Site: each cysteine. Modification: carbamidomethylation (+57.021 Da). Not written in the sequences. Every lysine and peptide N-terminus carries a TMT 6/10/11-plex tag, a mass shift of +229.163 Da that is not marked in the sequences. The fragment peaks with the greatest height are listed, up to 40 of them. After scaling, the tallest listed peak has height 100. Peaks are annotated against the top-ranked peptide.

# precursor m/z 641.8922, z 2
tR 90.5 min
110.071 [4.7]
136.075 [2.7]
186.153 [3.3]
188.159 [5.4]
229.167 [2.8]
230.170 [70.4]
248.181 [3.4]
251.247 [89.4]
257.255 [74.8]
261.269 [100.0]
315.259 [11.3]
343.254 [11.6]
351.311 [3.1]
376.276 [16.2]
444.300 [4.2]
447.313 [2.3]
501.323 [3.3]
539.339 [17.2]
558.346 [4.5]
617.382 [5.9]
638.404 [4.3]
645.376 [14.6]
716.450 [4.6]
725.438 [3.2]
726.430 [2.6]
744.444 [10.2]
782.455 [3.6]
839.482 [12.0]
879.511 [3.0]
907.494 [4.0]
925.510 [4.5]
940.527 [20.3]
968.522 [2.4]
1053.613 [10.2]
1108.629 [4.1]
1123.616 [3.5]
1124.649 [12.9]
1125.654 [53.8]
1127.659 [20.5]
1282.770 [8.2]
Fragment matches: y1 at 376.28, y2 at 539.34, y3 at 638.40, y4 at 725.44, y5 at 782.46, y6 at 839.48, y7 at 940.53, b1 at 343.25, b2 at 444.30, b3 at 501.32, b4 at 558.35, b5 at 645.38, b6 at 744.44, b6-H2O at 726.43, a1 at 315.26, a5 at 617.38, a6 at 716.45, parent at 1282.77, imm(Y) at 136.08, whole tag at 230.17
Match: LTGGSVYK (99%)
PTMs: only the fixed ones; Molecular formula: C53[13C]8H101N11[15N]2O16; Calculated mass: 1281.7698 Da; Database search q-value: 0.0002; Species: Mytilus galloprovincialis; Residues whose order the peaks leave open: none

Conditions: Species of origin: Mytilus galloprovincialis. The digestion used trypsin. MS/MS acquired on LTQ Orbitrap Elite.